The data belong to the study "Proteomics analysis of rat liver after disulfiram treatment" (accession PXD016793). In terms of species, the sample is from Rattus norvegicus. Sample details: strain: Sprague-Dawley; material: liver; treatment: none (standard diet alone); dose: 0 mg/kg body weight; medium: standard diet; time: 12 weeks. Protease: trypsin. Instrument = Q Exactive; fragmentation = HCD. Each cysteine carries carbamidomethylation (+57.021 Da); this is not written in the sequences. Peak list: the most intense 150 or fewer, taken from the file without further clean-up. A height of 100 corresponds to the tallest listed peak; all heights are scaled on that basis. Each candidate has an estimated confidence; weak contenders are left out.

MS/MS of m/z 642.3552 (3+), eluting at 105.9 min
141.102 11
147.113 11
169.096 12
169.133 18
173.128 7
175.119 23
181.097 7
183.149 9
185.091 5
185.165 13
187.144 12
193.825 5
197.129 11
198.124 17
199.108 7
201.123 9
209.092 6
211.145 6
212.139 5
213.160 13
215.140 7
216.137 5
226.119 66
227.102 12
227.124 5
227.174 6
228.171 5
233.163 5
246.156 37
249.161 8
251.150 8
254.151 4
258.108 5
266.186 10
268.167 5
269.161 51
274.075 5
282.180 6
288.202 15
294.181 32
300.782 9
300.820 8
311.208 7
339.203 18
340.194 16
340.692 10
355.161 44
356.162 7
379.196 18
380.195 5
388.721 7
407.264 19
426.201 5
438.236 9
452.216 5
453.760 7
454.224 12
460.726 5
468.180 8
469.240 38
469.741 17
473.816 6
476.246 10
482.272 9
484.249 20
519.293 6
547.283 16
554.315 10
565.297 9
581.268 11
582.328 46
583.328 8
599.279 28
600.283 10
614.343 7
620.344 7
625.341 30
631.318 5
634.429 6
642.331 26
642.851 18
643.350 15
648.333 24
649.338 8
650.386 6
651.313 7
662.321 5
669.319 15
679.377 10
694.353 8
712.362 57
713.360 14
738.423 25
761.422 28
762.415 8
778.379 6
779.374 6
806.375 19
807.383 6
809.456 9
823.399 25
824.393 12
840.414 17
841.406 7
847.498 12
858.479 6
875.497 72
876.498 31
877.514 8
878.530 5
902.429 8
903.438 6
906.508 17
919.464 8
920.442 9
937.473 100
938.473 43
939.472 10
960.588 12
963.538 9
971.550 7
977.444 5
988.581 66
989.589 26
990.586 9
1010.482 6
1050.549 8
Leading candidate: KVPEQPPVLPQLDSQHL - confident
Modifications: none
Formula: C87H141N23O26
Source protein: Nucleobindin-1 (Nucb1, Q63083)
Protein's organism: Rattus norvegicus
Neutral mass: 1924.044 Da
Fragment matches: 937.473 is y8; 875.497 is b8; 226.119 is internal QP; 988.581 is b9; 712.362 is y6; 269.161 is y2; 582.328 is b5; 355.161 is internal PEQ; 938.473 is y8 isotope; 469.240 is y8++; 294.181 is internal PPV; 876.498 is b8 isotope; 599.279 is y5; 989.589 is b9 isotope; 823.399 is y7-NH3; 648.333 is internal PEQPPV; 484.249 is y4; 407.264 is internal PPVL; 339.203 is internal LPQ; 169.133 is internal VP-CO; 840.414 is y7; 469.741 is y8++ isotope; 198.124 is internal QP-CO; 340.194 is b6++; 669.319 is internal PQLDSQ; 713.360 is y6 isotope; 185.165 is internal VL-CO; 213.160 is internal VL; 847.498 is a8; 960.588 is a9; 227.102 is internal PE; 581.268 is y5-H2O; 197.129 is internal VP; 939.472 is y8 2nd isotope; 600.283 is y5 isotope; 679.377 is b6; 340.692 is b6++ isotope; 990.586 is b9 2nd isotope; 565.297 is b5-NH3; 920.442 is y8-NH3; 251.150 is y2-H2O; 468.180 is internal DSQH; 649.338 is internal PEQPPV isotope; 919.464 is y8-H2O; 694.353 is y6-H2O; 583.328 is b5 isotope; 1050.549 is y9; 971.550 is b9-NH3; 199.108 is internal PE-CO; 356.162 is internal PEQ isotope; 388.721 is b7++; 858.479 is b8-NH3; 211.145 is b2-NH3; 209.092 is internal PE-H2O; 228.171 is b2; 460.726 is y8-NH3++; 258.108 is internal EQ; 227.124 is internal QP isotope; 452.216 is internal PEQP